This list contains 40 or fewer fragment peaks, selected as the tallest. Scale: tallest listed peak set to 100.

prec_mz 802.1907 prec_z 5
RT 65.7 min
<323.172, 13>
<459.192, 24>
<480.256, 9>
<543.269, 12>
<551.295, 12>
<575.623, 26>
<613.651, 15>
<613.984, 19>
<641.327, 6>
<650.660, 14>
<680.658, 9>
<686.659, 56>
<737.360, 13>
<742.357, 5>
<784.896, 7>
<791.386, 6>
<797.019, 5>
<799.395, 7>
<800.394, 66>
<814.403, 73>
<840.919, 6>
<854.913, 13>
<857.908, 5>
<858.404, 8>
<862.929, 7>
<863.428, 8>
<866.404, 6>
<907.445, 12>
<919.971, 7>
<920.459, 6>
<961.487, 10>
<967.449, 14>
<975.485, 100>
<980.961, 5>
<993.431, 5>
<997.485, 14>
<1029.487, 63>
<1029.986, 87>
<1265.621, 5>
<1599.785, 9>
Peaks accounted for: 480.26: y4, 551.30: y5 +A, 737.36: y7 +GE, 866.40: y8 +E, 967.45: y9 +T, 1599.79: y15, 800.39: y15++, 857.91: y16++ +D, 907.45: y17++ +V, 980.96: y18++ +M[Oxidation], 1029.49: y19++ +P, 686.66: y19+++, 1265.62: b10, 814.40: b14++, 543.27: b14+++, 862.93: b15++ +P, 575.62: b15+++, 975.49: b17++ +PQ, 650.66: b17+++, 791.39: y15-H2O++, 997.49: y19-CH4SO++, 323.17: PPQ internal, 459.19: PM[Oxidation]VD internal, 858.40: y16++ isotope, 863.43: b15++ isotope, 1029.99: y19++ isotope
Assignment: IQFVERPEEHPHGAPPQPM[Oxidation]VDPPHTTVTEGEAASFR
Chance of being right: 90%
Competing matches: none
Modified residues: oxidation on M19
Theoretical neutral mass: 4005.9068 Da
Error: +2.6 ppm
Matched intensity: 85%
Bond coverage: 13 of 35
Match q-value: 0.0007
Protein: Basement membrane-specific heparan sulfate proteoglycan core protein (WBGene00099475, A0A8R1YA67)
Protein positions: 2036-2071
Measured neutral mass: 4005.917 Da
Order taken from the database: I1-H10, P11-A14, P16-Q17, P22-V27, G30-E31, A33-R36

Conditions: Species in the dataset: Caenorhabditis briggsae and Pristionchus pacificus. The sample: material: whole animals (gravid adults); genotype: wild type; treatment: IgG control (rabbit IgG); time: adult; extract: immunoprecipitation. Protease for the digest: trypsin. Fragmentation was carried out by HCD, with Q Exactive Plus as the instrument.